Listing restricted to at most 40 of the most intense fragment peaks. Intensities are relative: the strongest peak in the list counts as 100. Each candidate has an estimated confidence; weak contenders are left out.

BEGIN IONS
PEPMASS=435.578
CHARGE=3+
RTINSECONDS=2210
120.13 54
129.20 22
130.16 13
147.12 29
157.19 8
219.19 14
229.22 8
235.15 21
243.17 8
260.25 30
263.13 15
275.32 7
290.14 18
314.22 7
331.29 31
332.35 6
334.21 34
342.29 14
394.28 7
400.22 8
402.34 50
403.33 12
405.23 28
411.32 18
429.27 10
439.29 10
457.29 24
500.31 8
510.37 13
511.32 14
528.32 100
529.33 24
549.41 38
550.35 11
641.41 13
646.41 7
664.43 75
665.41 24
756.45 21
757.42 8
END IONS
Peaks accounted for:
m/z 120.13: Imm-F
m/z 129.20: y1-H2O
m/z 147.12: y1
m/z 229.22: b4++
m/z 243.17: b2
m/z 260.25: y2
m/z 275.32: y5++
m/z 331.29: y3
m/z 342.29: b3
m/z 402.34: y4
m/z 403.33: y4 isotope
m/z 429.27: a4
m/z 439.29: b4-H2O
m/z 457.29: b4
m/z 500.31: a5
m/z 510.37: b5-H2O
m/z 511.32: b5-NH3
m/z 528.32: b5
m/z 529.33: b5 isotope
m/z 549.41: y5
m/z 550.35: y5 isotope
m/z 641.41: b6
m/z 646.41: y6-H2O
m/z 664.43: y6
m/z 665.41: y6 isotope
m/z 756.45: b7
m/z 757.42: b7 isotope
First choice: KNVDALDFAALK (0.99)
Modified residues: none
Elemental formula: C59H97N15O18
Calculated mass: 1303.7136 Da
Intensity explained: 77%
Bond coverage: 10 of 11
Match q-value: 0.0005
Taxon: Ruminiclostridium cellulolyticum

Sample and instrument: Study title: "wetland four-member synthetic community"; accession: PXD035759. The sample: organism: Ruminiclostridium cellulolyticum + Desulfovibrio vulgaris + Methanospirillum hungatei + Methanosaeta concilii; strain: H10 + Hildenborough + JF-1 + GP6; material: cells (quad-culture cell pellet); medium: modified VM medium with 10 g/L cellulose. The peptides come from proteins digested with trypsin. Fragmentation: HCD; instrument: LTQ Orbitrap Elite. Low-resolution MS/MS; allow 0.5 m/z on fragment masses.